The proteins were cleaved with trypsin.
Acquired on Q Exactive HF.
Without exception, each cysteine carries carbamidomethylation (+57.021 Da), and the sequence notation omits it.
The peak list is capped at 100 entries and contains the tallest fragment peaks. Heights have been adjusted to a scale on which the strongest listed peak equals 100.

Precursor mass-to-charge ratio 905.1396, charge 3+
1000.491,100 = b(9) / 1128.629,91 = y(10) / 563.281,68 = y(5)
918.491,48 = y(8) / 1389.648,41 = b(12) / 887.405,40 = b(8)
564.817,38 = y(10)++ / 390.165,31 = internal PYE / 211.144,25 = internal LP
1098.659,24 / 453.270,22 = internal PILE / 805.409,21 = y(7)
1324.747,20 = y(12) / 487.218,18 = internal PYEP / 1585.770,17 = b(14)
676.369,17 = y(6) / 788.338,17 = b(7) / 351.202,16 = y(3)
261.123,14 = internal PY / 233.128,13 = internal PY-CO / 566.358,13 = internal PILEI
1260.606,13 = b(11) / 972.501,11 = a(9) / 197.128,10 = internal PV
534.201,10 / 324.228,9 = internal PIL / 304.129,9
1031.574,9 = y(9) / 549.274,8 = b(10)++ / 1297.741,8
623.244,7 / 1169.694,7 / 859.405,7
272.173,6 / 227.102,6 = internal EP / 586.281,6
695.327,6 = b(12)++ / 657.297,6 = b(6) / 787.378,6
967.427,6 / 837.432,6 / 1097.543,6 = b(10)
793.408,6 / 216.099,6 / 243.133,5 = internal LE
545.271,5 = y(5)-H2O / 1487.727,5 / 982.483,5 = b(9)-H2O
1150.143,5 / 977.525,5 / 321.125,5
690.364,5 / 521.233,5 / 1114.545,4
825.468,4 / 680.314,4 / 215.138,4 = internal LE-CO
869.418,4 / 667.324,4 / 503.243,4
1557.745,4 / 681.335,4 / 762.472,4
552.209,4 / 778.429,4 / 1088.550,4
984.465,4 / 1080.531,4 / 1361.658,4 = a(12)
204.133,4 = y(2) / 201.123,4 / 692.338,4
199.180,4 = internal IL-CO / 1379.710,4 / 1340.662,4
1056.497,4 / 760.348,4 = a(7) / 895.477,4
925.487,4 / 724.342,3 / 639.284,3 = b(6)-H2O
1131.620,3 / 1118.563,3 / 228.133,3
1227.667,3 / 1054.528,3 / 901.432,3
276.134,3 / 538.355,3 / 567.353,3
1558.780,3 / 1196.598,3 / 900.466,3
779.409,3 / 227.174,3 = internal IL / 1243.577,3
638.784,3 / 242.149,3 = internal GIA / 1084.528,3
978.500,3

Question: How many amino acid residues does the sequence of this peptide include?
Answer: Its length is 24 residues.

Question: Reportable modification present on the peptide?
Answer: None.

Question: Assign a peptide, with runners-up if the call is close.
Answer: YGIADHMVLPYEPVPILEIPDFGK
Probability correct: 0.99

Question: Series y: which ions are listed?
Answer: y2, y3, y5, y6, y7, y8, y9, y10 and y12.

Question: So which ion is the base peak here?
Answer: The ion observed at m/z 1000.491 is b(9). It represents the first 9 residues (YGIADHMVL), charge 1+.